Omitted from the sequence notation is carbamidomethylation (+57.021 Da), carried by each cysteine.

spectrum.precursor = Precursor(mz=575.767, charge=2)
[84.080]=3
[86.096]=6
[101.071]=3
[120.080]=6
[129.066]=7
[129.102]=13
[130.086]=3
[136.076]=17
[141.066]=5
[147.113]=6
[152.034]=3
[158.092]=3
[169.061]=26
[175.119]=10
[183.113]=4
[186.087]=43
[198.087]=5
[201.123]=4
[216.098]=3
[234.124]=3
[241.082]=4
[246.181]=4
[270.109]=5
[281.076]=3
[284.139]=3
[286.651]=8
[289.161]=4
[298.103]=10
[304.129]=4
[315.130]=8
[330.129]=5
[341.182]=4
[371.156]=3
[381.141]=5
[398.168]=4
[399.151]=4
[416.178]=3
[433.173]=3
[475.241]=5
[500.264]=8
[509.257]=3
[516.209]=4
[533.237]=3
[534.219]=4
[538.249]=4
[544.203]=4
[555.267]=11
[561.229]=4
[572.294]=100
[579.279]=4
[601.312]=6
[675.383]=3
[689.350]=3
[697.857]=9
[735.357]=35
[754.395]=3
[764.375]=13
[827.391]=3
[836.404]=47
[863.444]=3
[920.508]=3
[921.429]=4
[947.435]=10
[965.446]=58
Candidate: GQETYPWNR
P(correct): 99%
Modifications: none; Elemental formula: C51H71N15O16; Monoisotopic mass: 1149.5203 Da; Bonds covered: 7 of 8; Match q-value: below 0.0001; Precursor neutral mass: 1149.519 Da; Order taken from the database: G1-Q2
Ions assigned:
m/z 101.071: immonium Q
m/z 136.076: immonium Y
m/z 158.092: a_2+
m/z 169.061: b_2-NH3+
m/z 175.119: y_1+
m/z 186.087: b_2+
m/z 284.139: internal-PW
m/z 286.651: y_4++
m/z 289.161: y_2+
m/z 298.103: b_3-NH3+
m/z 315.130: b_3+
m/z 398.168: b_4-H2O+
m/z 399.151: b_4-NH3+
m/z 416.178: b_4+
m/z 475.241: y_3+
m/z 538.249: y_8-H2O++
m/z 555.267: y_4-NH3+
m/z 561.229: b_5-H2O+
m/z 572.294: y_4+
m/z 735.357: y_5+
m/z 836.404: y_6+
m/z 947.435: y_7-H2O+
m/z 965.446: y_7+
Another precursor seems to contribute: ESAVYTPMPR (2+), giving y_4+ 500.264, y_5+ 601.312, y_6+ 764.375, y_7+ 863.444

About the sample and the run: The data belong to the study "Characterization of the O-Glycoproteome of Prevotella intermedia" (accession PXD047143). Sample species: Prevotella intermedia ATCC 25611 = DSM 20706. Digestion protease: trypsin. Spectra from Orbitrap Fusion Lumos.